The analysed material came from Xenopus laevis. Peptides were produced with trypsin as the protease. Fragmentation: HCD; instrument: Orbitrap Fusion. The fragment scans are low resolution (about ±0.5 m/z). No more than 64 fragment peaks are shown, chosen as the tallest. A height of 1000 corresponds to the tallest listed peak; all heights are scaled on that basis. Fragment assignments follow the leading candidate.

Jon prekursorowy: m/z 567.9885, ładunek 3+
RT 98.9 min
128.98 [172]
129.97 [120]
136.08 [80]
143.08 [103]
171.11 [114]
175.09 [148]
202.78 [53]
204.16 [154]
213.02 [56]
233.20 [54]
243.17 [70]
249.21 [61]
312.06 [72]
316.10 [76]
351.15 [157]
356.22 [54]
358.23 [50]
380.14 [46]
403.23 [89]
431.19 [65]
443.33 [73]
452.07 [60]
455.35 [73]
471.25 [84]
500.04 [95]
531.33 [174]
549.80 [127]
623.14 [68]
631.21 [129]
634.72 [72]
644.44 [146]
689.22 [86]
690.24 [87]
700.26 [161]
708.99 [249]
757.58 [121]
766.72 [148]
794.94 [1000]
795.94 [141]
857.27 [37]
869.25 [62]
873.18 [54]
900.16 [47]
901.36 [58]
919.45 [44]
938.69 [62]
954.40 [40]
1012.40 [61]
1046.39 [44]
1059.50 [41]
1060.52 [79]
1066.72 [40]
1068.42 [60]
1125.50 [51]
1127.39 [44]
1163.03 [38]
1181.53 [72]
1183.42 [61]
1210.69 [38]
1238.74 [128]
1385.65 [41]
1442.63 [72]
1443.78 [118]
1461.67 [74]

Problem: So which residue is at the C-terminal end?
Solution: K (lysine).

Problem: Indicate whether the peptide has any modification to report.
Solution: No, none to report.

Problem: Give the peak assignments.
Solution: y2 = 204.16, y3 = 351.15, y12++ = 644.44, y13++ = 708.99, y14++ = 766.72, y15++ = 794.94, b2 = 171.11, b7 = 700.26, b10 = 1068.42, b11 = 1181.53, b12 = 1238.74, y14-H2O++ = 757.58, a2 = 143.08

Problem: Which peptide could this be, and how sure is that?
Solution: IGDEEVGRIVIGLFGK, probability 99%

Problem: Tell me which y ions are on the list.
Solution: y2, y3, y12, y13, y14 and y15.